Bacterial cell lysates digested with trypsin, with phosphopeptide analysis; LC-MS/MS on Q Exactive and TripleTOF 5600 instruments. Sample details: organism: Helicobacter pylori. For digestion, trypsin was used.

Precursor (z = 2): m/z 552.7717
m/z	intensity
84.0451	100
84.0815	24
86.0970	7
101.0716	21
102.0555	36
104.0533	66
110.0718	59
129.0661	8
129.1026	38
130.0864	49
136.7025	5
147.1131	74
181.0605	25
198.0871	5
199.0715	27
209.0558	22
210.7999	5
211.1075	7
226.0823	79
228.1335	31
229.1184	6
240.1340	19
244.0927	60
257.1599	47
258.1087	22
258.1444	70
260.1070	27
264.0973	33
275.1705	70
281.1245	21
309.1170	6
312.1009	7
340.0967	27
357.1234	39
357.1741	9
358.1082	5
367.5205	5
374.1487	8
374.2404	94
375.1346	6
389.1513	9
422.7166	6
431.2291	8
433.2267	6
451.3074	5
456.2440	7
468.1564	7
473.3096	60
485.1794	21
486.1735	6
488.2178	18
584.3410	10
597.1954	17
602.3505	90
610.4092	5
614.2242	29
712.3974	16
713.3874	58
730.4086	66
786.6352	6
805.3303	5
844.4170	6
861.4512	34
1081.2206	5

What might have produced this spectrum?
ENMQEVVQK (confident)

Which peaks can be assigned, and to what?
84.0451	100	imm(E-H2O)
84.0815	24	imm(K-NH3)
86.0970	7	?
101.0716	21	imm(Q)
102.0555	36	a1
104.0533	66	imm(M)
110.0718	59	?
129.0661	8	?
129.1026	38	y1-H2O
130.0864	49	y1-NH3
136.7025	5	?
147.1131	74	y1
181.0605	25	?
198.0871	5	?
199.0715	27	?
209.0558	22	?
210.7999	5	?
211.1075	7	internal-EV-H2O
226.0823	79	b2-H2O
228.1335	31	internal-VQ
229.1184	6	internal-EV
240.1340	19	?
244.0927	60	b2
257.1599	47	y2-H2O
258.1087	22	internal-QE
258.1444	70	y2-NH3
260.1070	27	internal-MQ
264.0973	33	?
275.1705	70	y2
281.1245	21	?
309.1170	6	?
312.1009	7	?
340.0967	27	?
357.1234	39	b3-H2O
357.1741	9	?
358.1082	5	b3-NH3
367.5205	5	?
374.1487	8	internal-NMQ
374.2404	94	y3
375.1346	6	b3
389.1513	9	internal-MQE
422.7166	6	y7-NH3^2
431.2291	8	y7^2
433.2267	6	?
451.3074	5	?
456.2440	7	internal-QEVV
468.1564	7	?
473.3096	60	y4
485.1794	21	b4-H2O
486.1735	6	?
488.2178	18	internal-MQEV
584.3410	10	y5-H2O
597.1954	17	?
602.3505	90	y5
610.4092	5	?
614.2242	29	b5-H2O
712.3974	16	y6-H2O
713.3874	58	y6-NH3
730.4086	66	y6
786.6352	6	?
805.3303	5	?
844.4170	6	y7-NH3
861.4512	34	y7
1081.2206	5	?

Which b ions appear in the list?
b2 and b3.

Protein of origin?
Arginase (BB432_00515, A0AAX0RKY5, Helicobacter pylori), residues 210 to 218 (shared; other genes: 5).